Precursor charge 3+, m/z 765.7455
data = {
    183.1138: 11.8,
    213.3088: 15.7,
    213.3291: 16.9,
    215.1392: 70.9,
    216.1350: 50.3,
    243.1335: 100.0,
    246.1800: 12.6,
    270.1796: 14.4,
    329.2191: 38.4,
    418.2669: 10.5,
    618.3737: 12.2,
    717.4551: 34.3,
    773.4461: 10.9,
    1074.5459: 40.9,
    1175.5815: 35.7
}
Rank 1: SKLVGGDHAGEEAEVVVTVTAVK 90%
Formula: C99H167N27O35
Precursor error: +1.3 ppm
Share of listed intensity explained: 36%
Peak annotations: 216.14 is b2+, 246.18 is y2+, 270.18 is int(LVG), 329.22 is b3+, 418.27 is y4+, 618.37 is y6+, 717.46 is y7+

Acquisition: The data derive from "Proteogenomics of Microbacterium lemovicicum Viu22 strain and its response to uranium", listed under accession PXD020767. The analysed material came from Microbacterium sp. LEw-1055. The sample: strain: Viu22. Proteins were subjected to digestion with trypsin. The experiment used Q Exactive HF as its mass spectrometer.